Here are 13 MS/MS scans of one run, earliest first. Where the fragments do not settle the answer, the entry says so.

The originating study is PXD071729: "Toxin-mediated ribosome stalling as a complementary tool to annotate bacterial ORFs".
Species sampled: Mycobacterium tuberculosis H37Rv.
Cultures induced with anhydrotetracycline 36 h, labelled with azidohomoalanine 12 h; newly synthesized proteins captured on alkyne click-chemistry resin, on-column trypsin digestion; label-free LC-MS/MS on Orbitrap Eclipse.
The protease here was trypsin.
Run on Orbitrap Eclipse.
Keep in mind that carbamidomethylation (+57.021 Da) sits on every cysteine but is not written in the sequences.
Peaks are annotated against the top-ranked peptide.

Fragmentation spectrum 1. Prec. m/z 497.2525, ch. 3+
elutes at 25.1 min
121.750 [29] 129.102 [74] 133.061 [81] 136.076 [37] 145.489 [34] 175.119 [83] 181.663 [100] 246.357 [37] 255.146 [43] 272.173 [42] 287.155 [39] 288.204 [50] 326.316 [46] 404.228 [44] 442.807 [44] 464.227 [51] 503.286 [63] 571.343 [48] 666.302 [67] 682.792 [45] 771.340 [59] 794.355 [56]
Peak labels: nothing assigned
Sequences that fit: not identified

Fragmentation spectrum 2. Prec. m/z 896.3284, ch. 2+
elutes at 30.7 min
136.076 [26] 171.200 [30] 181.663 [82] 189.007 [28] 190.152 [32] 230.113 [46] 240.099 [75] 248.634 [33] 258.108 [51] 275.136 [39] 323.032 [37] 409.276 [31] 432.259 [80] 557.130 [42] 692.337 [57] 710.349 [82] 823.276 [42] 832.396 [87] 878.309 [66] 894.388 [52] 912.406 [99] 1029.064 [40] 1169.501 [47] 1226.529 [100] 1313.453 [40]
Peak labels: nothing assigned
Sequences that fit: no peptide assigned

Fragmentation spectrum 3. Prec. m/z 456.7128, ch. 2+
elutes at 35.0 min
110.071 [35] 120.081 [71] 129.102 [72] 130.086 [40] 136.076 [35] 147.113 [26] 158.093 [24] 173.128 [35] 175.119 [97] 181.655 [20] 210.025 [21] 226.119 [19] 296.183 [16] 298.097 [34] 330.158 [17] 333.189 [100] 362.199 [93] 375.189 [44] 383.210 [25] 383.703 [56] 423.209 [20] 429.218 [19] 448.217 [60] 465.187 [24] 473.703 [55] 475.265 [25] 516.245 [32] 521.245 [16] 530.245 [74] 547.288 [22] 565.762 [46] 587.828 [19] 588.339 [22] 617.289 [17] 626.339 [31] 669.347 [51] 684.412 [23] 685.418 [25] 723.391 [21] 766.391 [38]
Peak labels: nothing assigned
Sequences that fit: unknown

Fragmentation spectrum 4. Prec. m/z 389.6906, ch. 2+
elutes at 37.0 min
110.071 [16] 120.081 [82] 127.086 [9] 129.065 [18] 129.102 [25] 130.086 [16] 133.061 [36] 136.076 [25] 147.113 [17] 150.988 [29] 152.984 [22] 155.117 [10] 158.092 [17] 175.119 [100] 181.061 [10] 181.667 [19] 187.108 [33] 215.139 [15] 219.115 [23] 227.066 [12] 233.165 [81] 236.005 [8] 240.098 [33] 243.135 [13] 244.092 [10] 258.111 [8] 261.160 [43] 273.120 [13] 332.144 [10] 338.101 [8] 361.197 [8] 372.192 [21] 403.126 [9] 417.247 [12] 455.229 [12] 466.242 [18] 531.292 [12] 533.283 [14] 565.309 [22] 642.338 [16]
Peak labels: nothing assigned
Sequences that fit: no reliable match

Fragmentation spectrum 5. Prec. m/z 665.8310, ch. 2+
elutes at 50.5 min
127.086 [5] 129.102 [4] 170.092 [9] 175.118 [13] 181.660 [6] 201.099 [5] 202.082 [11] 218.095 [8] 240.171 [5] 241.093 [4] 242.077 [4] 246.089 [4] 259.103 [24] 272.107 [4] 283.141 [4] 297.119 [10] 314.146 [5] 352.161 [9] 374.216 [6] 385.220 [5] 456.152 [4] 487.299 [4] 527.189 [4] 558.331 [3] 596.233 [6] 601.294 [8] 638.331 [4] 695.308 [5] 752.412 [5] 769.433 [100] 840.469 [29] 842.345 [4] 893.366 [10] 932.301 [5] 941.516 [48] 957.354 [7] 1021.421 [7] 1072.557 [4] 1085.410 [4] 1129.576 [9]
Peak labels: 175.118 [y1], 374.216 [y3], 487.299 [y4], 558.331 [y5], 769.433 [y7], 385.220 [y7++], 840.469 [y8], 941.516 [y9], 1072.557 [y10], 1129.576 [y11], 202.082 [b2], 259.103 [b3], 752.412 [y7-NH3], 241.093 [b3-H2O], 242.077 [b3-NH3], 283.141 [internal-APN]
Sequences that fit:
1) SNGMTAPNALAQR 0.99
Error: +1.1 ppm
Intensity explained: 66%

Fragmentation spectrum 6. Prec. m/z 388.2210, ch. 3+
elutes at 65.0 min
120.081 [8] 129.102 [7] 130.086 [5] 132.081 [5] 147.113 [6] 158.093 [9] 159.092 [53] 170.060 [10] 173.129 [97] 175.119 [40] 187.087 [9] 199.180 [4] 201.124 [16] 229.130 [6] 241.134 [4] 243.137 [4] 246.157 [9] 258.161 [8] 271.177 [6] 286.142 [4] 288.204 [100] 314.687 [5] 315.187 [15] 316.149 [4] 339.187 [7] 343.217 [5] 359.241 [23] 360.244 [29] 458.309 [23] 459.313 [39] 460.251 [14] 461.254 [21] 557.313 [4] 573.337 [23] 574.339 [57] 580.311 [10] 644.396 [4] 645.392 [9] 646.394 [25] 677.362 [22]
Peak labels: 147.113 [y1], 644.396 [y6], 129.102 [y1-H2O], 130.086 [y1-NH3], 120.081 [b3-H2O++]
Sequences that fit:
1) KAGFDGVELVK 0.60
2) RGSSPRYLAR 0.05

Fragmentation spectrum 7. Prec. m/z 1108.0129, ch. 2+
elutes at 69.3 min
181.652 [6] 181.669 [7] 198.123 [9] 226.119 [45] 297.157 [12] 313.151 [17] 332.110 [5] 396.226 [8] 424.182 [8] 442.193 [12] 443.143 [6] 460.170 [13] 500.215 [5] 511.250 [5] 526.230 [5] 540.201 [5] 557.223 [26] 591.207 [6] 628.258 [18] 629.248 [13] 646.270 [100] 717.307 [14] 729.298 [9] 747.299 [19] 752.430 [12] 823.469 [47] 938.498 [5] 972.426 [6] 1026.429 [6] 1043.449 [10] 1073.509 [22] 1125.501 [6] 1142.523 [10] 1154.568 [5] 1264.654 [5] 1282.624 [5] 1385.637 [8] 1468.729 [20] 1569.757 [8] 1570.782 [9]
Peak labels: 646.270 [y6], 717.307 [y7], 1073.509 [y10], 1468.729 [y14], 747.299 [b7], 1043.449 [b10], 1142.523 [b11], 1385.637 [b13], 1569.757 [b15], 628.258 [y6-H2O], 629.248 [y6-NH3], 1154.568 [y11-H2O], 500.215 [b5-H2O], 729.298 [b7-H2O], 1026.429 [b10-NH3], 1125.501 [b11-NH3], 198.123 [internal-PQ-CO], 226.119 [internal-PQ], 297.157 [internal-PQA], 313.151 [internal-PQS], 332.110 [internal-SED], 396.226 [internal-PQAV], 442.193 [internal-PQSE], 460.170 [internal-TEND], 557.223 [internal-PQSED]
Sequences that fit:
1) VGMTENDPQAVKDLAPQSEDA 0.90
Error: +0.1 ppm
Intensity explained: 75%

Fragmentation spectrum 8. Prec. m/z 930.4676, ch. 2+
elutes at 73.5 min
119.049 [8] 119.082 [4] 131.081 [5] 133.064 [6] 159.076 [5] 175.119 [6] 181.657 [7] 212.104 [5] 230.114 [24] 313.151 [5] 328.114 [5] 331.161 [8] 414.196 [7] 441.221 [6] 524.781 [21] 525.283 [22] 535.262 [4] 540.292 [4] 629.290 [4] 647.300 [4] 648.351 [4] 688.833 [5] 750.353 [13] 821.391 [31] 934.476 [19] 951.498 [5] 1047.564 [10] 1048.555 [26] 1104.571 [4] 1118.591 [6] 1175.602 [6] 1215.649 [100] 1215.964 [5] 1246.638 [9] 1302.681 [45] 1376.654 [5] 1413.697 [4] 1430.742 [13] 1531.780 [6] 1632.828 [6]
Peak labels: 175.119 [y1], 1104.571 [y12], 1175.602 [y13], 1246.638 [y14], 313.151 [b3]
Sequences that fit:
1) TPNMAVAAADGTAGSTGVLR 0.90
Error: -0.0 ppm
Intensity explained: 6%
Probable co-eluting peptide: SASGDDNDAALEGPLPDDPPNTVVHER/3 at m/z 930.09, with 159.076 [b2], 441.221 [y3], 540.292 [y4], 951.498 [y8], 1048.555 [y9]

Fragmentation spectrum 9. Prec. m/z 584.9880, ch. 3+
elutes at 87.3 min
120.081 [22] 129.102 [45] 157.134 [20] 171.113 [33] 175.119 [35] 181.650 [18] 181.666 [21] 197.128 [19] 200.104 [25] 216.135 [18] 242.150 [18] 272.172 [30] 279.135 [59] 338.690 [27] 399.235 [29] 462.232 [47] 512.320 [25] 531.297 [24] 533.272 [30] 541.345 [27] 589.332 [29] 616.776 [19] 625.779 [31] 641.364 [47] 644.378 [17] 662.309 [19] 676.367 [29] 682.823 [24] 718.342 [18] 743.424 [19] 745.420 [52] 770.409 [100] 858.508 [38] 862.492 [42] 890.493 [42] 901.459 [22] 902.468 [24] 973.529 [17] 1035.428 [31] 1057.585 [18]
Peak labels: nothing assigned
Sequences that fit: no peptide assigned
Some peaks fit a peptide that may have been co-isolated: RLEIEEMALSKEEDEASAER/4 at m/z 584.53, with 175.119 [y1], 399.235 [b3], 462.232 [y4], 512.320 [b4], 533.272 [y5], 641.364 [b5], 662.309 [y6], 770.409 [b6], 1035.428 [y9]

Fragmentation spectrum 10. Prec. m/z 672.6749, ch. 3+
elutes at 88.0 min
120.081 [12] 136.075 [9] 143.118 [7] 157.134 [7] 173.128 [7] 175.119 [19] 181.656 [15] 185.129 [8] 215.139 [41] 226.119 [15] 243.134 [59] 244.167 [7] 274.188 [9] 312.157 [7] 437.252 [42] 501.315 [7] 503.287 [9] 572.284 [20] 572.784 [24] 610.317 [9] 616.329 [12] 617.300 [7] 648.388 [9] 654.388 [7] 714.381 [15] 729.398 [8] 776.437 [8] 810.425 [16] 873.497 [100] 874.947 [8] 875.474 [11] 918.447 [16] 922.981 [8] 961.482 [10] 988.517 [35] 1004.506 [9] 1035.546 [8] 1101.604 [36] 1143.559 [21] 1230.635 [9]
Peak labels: nothing assigned
Sequences that fit: unknown

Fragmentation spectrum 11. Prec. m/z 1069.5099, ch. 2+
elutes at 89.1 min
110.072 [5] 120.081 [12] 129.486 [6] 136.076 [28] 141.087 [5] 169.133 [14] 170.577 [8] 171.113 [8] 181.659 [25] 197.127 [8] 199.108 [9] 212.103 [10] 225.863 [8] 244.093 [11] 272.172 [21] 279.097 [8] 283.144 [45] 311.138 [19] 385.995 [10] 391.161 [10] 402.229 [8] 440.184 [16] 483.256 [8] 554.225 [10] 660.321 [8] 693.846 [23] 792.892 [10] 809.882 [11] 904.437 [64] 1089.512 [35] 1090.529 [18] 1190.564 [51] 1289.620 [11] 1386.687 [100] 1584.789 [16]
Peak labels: 272.172 [y2], 660.321 [y5], 904.437 [y7], 1089.512 [y9], 1190.564 [y10], 1289.620 [y11], 1386.687 [y12], 693.846 [y12++], 1584.789 [y14], 792.892 [y14++], 311.138 [b2], 440.184 [b3], 554.225 [b4], 483.256 [y4-NH3], 283.144 [a2], 169.133 [internal-PV-CO], 171.113 [internal-PT-CO], 197.127 [internal-PV], 199.108 [internal-PT], 212.103 [internal-NP], 244.093 [internal-EN], 391.161 [internal-FEN], 120.081 [imm. F], 136.076 [imm. Y]
Sequences that fit:
1) YFENPTPVTGQPFCEVPR 0.99
Error: +5.3 ppm
Intensity explained: 83%

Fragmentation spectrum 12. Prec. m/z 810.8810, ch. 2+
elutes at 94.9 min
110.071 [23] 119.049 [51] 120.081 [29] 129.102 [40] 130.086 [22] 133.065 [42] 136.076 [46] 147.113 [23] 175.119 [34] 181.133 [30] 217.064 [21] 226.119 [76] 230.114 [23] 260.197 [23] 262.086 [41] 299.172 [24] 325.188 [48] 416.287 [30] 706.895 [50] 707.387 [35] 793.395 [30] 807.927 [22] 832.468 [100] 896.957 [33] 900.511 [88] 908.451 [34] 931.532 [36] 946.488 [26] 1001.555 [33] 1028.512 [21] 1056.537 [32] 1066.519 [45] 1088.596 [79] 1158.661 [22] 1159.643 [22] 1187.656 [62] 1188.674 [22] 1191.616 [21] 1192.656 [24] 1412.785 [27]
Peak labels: nothing assigned
Sequences that fit: not identified

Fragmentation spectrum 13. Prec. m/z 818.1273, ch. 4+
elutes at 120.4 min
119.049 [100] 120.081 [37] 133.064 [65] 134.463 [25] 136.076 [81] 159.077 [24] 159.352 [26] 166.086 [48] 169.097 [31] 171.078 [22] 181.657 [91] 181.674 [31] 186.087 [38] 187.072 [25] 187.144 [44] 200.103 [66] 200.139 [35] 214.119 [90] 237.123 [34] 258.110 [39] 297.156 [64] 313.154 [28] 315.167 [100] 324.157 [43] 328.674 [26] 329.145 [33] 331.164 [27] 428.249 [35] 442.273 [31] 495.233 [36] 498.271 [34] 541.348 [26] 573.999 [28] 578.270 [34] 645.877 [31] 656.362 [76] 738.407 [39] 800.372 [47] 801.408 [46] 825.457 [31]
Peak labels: nothing assigned
Sequences that fit: not identified